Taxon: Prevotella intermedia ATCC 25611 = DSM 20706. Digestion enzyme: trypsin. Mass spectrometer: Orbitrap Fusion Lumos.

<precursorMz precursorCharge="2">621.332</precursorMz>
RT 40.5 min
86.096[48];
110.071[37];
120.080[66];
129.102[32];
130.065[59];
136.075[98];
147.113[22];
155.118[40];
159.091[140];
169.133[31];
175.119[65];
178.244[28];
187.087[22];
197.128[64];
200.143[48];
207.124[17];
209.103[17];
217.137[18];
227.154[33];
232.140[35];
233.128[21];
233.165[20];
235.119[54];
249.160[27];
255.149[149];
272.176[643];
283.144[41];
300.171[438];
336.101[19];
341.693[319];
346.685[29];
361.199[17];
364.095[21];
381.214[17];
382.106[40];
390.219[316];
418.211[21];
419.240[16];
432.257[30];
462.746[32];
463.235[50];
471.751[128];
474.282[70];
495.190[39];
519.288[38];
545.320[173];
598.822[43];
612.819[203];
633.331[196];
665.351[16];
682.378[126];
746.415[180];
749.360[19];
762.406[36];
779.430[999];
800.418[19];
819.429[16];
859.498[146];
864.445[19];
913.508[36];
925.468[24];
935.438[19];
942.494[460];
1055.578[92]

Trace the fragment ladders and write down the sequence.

Precursor m/z = 621.332, charge = 2+, neutral mass = 1240.649 Da.

y ladder (C-terminus first), start = water + proton (19.018):
y1 175.119: +156.101 = R
y2 361.199: +186.080 = W
y3 474.282: +113.083 = L/I
y4 545.320: +71.038 = A
y5 682.378: +137.058 = H
y6 779.430: +97.052 = P
y7 942.494: +163.064 = Y
y8 1055.578: +113.084 = L/I
Remaining mass between the last y ion and MH+: 186.08 = W

b-ion series, N-terminus onward, starting at 1.007 (a proton):
b2 300.171: +299.164 = a gap that could be L/I + W
b3 463.235: +163.064 = Y

Matched to WLYPHALWR, 1240.651 Da calc. The mass differences alone cannot distinguish L from I.

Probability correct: 0.99
Marked peaks:
175.119,y1
361.199,y2
474.282,y3
545.320,y4
682.378,y5
341.693,y5²⁺
779.430,y6
390.219,y6²⁺
942.494,y7
471.751,y7²⁺
1055.578,y8
300.171,b2
463.235,b3
665.351,y5-NH3
762.406,y6-NH3
925.468,y7-NH3
272.176,a2
612.819,prec-NH3²⁺
207.124,int. PH-CO
209.103,int. HA
235.119,int. PH
419.240,int. PHAL
86.096,imm. L/I
110.071,imm. H
136.075,imm. Y
159.091,imm. W